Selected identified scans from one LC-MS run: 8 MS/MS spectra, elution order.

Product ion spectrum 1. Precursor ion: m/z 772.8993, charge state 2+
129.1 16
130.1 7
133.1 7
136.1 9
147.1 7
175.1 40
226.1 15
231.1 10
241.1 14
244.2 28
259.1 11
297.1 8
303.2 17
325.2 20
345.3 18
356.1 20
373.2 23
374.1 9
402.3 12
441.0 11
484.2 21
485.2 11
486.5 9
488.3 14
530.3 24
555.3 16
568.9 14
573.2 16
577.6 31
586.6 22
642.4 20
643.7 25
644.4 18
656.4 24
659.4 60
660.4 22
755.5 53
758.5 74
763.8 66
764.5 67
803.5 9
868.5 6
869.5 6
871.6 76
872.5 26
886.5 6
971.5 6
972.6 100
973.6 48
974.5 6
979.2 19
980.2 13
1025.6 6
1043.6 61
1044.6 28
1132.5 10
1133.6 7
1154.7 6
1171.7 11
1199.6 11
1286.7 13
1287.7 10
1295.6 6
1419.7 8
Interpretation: EEDQATLVEQVKR 0.99
Peaks accounted for: 175.1: y1; 303.2: y2; 402.3: y3; 530.3: y4; 659.4: y5; 758.5: y6; 871.6: y7; 972.6: y8; 1043.6: y9; 1171.7: y10; 586.6: y10^2; 1286.7: y11; 259.1: b2; 374.1: b3; 573.2: b5; 886.5: b8; 642.4: y5-NH3; 1025.6: y9-H2O; 1154.7: y10-NH3; 577.6: y10-H2O^2; 241.1: b2-H2O; 356.1: b3-H2O; 484.2: b4-H2O; 555.3: b5-H2O; 868.5: b8-H2O; 231.1: a2; 763.8: prec-H2O^2; 660.4: y5+i; 872.5: y7+i; 973.6: y8+i; 1044.6: y9+i; 1287.7: y11+i

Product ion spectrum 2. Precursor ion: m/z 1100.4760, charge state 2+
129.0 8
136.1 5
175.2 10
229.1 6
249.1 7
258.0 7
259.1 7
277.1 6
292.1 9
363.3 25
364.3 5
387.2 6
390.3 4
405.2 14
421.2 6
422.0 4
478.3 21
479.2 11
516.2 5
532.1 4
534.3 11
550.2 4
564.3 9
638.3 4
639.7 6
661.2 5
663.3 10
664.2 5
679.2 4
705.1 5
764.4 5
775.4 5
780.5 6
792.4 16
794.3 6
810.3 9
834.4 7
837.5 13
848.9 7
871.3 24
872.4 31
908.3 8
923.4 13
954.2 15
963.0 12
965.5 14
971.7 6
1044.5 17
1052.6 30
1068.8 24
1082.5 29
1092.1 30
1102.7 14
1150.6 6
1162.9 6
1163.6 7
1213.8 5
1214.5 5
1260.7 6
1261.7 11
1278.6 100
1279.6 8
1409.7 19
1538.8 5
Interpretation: HPEEDHLYQEEMQEMVR 0.90
Peaks accounted for: 175.2: y1; 405.2: y3; 534.3: y4; 1278.6: b10; 1538.8: b12; 387.2: y3-H2O; 516.2: y4-H2O; 775.4: y6-H2O; 1260.7: b10-H2O; 1261.7: b10-NH3; 136.1: immonium Y; 1279.6: b10+i

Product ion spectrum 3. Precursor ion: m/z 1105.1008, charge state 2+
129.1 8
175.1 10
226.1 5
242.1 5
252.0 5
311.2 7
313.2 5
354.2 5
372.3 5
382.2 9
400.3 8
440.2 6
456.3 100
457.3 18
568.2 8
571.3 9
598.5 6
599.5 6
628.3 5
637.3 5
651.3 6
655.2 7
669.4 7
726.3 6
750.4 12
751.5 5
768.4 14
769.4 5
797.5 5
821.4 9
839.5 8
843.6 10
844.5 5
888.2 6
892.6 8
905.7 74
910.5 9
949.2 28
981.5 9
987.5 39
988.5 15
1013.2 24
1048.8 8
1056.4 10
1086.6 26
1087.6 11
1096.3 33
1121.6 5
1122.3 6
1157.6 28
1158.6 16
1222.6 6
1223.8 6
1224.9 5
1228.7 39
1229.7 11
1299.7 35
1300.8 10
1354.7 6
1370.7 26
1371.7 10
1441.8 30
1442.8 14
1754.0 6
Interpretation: LAGASPATVAAAAAVGSGSKDPLAR 0.99
Peaks accounted for: 175.1: y1; 456.3: y4; 571.3: y5; 843.6: y8; 987.5: y10; 1086.6: y11; 1157.6: y12; 1228.7: y13; 1299.7: y14; 1370.7: y15; 1441.8: y16; 905.7: y20^2; 949.2: y21^2; 1013.2: y23^2; 1048.8: y24^2; 242.1: b3; 313.2: b4; 400.3: b5; 568.2: b7; 669.4: b8; 768.4: b9; 839.5: b10; 910.5: b11; 981.5: b12; 1222.6: b15; 1754.0: b21; 382.2: b5-H2O; 651.3: b8-H2O; 750.4: b9-H2O; 821.4: b10-H2O; 892.6: b11-H2O; 372.3: a5; 1096.3: prec-H2O^2; 457.3: y4+i; 751.5: b9-H2O+i; 844.5: y8+i; 988.5: y10+i; 1087.6: y11+i; 1158.6: y12+i; 1229.7: y13+i; 1300.8: y14+i; 1371.7: y15+i; 1442.8: y16+i

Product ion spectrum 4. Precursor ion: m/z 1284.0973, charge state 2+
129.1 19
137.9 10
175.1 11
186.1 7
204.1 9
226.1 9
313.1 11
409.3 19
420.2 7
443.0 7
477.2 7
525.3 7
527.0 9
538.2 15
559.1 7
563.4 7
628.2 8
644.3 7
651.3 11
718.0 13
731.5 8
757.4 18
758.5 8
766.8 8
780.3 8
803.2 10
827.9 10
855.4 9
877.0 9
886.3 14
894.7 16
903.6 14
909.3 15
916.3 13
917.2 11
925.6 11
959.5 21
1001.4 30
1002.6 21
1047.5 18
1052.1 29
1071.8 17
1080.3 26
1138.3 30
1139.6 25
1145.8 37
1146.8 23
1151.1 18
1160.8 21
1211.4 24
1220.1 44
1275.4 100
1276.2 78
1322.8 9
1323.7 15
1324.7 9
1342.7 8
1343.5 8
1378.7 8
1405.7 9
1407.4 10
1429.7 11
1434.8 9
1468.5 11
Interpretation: ERQITEEDLEGKTEEEIEMMK 0.99
Peaks accounted for: 409.3: y3; 538.2: y4; 651.3: y5; 780.3: y6; 909.3: y7; 1139.6: y9; 527.0: b4; 628.2: b5; 757.4: b6; 886.3: b7; 1001.4: b8; 1145.8: b19^2; 129.1: y1-H2O; 1275.4: prec-H2O^2; 758.5: b6+i

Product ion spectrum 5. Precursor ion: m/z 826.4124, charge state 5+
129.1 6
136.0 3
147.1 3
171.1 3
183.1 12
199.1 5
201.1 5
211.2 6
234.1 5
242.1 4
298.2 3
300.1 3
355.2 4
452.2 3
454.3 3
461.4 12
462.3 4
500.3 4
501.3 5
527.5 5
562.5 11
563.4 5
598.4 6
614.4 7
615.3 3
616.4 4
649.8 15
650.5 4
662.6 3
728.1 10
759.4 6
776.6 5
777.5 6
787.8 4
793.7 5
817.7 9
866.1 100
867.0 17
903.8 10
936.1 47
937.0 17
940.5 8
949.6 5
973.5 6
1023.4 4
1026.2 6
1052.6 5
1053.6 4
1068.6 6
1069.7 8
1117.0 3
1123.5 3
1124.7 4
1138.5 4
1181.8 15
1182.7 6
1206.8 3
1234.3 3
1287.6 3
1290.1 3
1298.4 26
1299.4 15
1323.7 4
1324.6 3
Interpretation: EAYHLPLPMAAEPLPSSSVSGEEARLPHREEAEIAESK 0.90
Peaks accounted for: 147.1: y1; 234.1: y2; 649.8: y11^2; 1069.7: y19^2; 866.1: y24^3; 903.8: y25^3; 936.1: y26^3; 201.1: b2; 501.3: b4; 614.4: b5; 461.4: b8^2; 1052.6: b9; 1123.5: b10; 562.5: b10^2; 1323.7: b12; 129.1: y1-H2O; 183.1: b2-H2O; 1298.4: y24^2 or y11; 136.0: immonium Y; 615.3: b5+i; 1053.6: b9+i; 1324.6: b12+i

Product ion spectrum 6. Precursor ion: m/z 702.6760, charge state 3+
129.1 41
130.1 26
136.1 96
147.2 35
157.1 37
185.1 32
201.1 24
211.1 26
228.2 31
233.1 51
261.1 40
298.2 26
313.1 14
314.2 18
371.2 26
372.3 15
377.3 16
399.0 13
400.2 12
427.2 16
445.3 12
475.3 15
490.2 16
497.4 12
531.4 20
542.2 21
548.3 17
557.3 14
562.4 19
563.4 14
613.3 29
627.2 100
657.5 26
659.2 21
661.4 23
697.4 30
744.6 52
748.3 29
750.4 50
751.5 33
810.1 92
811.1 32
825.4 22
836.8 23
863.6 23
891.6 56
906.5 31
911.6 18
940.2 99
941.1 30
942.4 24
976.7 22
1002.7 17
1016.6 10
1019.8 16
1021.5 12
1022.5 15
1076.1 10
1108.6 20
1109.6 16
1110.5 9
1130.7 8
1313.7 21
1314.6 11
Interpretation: INPYMSSPCHIEMILTEK 0.99
Peaks accounted for: 147.2: y1; 377.3: y3; 490.2: y4; 863.6: y7; 976.7: y8; 1313.7: y11; 657.5: y11^2; 744.6: y13^2; 810.1: y14^2; 891.6: y15^2; 940.2: y16^2; 627.2: y16^3; 228.2: b2; 497.4: b9^2; 129.1: y1-H2O; 211.1: b2-NH3; 613.3: b11-H2O^2; 136.1: immonium Y; 1314.6: y11+i

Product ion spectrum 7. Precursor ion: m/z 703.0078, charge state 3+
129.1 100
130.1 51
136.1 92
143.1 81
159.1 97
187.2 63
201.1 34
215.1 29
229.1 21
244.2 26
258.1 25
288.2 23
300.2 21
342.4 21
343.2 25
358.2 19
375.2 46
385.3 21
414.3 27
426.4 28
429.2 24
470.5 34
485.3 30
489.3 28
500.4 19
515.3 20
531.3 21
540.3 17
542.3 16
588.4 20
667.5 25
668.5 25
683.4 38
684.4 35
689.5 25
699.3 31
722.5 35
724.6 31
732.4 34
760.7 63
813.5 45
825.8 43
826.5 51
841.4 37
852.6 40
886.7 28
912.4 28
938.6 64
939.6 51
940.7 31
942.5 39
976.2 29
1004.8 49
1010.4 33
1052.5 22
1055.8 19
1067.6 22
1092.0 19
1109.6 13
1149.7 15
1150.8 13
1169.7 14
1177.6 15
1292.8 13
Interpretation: VGGGWMALDEFLVKNDPCR 0.99
Peaks accounted for: 375.2: y3; 732.4: y6; 668.5: y11^2; 724.6: y12^2; 760.7: y13^2; 825.8: y14^2; 976.2: y17^2; 1004.8: y18^2; 588.4: b6; 358.2: y3-NH3; 129.1: a2; 429.2: a5; 159.1: immonium W

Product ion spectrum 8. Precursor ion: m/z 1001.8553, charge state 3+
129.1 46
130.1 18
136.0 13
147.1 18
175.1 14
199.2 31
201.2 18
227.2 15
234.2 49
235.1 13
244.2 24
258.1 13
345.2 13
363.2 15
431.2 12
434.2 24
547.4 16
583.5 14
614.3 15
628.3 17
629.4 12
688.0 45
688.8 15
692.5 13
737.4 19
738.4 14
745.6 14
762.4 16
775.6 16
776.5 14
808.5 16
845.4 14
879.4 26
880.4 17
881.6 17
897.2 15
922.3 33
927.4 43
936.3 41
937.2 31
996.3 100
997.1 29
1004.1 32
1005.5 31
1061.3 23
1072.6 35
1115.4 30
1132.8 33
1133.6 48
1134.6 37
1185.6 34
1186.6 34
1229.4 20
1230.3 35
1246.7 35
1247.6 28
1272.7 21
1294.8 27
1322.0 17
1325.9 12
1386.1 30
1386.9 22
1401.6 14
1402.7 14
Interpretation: LIMSERDQVISELDKLQTEVELAESK 0.99
Peaks accounted for: 147.1: y1; 234.2: y2; 363.2: y3; 434.2: y4; 547.4: y5; 775.6: y7; 1005.5: y9; 1133.6: y10; 1246.7: y11; 688.0: y12^2; 745.6: y13^2; 227.2: b2; 845.4: b7; 1072.6: b9; 1185.6: b10; 1272.7: b11; 1401.6: b12; 879.4: b15^2; 936.3: b16^2; 1115.4: b19^2; 1229.4: b21^2; 1386.1: b24^2; 129.1: y1-H2O; 345.2: y3-H2O; 199.2: a2; 1134.6: y10+i; 1247.6: y11+i; 1402.7: b12+i

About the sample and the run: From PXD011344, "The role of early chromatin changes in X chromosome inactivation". Sample species: Mus musculus. The study examines the order of chromatin and transcription changes during X chromosome loss of activity, induced by doxycycline-driven Xist expression in female mouse embryonic stem cells. To find HDAC3 interaction partners, anti-FLAG immunoprecipitations from endogenously 3xFLAG-tagged HDAC3 cells were compared with untagged parental cells by label-free mass spectrometry, in five replicates each. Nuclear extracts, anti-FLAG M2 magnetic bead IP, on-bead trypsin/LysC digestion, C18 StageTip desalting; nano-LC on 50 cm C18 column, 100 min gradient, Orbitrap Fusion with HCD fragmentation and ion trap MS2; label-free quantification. Digestion was done with trypsin. Acquisition details: instrument Orbitrap Fusion, fragmentation HCD. Fragment m/z values are accurate only to about 0.5.